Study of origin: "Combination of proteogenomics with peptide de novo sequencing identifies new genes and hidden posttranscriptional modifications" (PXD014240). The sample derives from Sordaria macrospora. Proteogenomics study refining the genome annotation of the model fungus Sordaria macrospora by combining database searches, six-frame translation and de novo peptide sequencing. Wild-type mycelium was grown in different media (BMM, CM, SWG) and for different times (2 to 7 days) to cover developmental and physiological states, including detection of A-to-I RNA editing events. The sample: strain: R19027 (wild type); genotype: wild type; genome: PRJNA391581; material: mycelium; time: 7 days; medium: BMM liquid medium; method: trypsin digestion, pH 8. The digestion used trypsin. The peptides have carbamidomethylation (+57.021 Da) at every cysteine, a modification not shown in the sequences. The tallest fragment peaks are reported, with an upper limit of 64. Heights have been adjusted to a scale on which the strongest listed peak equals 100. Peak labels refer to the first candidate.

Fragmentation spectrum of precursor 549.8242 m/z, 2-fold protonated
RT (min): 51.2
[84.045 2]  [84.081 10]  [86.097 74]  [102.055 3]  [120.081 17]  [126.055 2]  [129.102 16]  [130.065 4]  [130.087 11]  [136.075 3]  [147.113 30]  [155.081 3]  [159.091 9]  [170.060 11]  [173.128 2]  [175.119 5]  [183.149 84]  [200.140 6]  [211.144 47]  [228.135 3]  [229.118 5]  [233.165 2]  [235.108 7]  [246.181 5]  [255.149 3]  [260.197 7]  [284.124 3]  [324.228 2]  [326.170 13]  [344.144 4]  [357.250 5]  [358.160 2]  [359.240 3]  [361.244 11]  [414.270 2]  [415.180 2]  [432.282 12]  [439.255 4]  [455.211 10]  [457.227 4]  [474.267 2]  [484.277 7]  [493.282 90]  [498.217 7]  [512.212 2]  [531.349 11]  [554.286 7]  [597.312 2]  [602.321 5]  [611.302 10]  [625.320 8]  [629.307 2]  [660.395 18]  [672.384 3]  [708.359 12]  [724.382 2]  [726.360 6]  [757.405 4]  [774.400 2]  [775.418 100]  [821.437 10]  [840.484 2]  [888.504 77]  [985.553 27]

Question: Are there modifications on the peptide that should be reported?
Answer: No.

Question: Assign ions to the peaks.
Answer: 84.045 (immonium E-18) | 84.081 (immonium K-17) | 86.097 (immonium L/I) | 102.055 (immonium E) | 129.102 (y1-18) | 130.087 (y1-17) | 147.113 (y1) | 183.149 (a2) | 211.144 (b2) | 229.118 (int(LD)) | 260.197 (y2) | 324.228 (b3) | 326.170 (int(PLD)) | 344.144 (int(DEV)) | 358.160 (int(LDE)) | 361.244 (y3) | 414.270 (y4-18) | 415.180 (int(DEVA)) | 432.282 (y4) | 439.255 (b4) | 455.211 (int(PLDE)) | 457.227 (int(LDEV)) | 484.277 (y9-18^2) | 493.282 (y9^2) | 531.349 (y5) | 554.286 (int(PLDEV)) | 625.320 (int(PLDEVA)) | 660.395 (y6) | 757.405 (y7-18) | 775.418 (y7) | 821.437 (b8-18) | 888.504 (y8) | 985.553 (y9)

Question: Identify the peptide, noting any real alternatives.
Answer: LPLDEVATIK (confident, 99%)

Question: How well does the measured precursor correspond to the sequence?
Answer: A theoretical m/z of 549.8239 puts the error at +0.6 ppm.

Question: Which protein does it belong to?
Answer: Importin N-terminal domain-containing protein (SMACR_04482, A0A8S9A044), residues 79 to 88.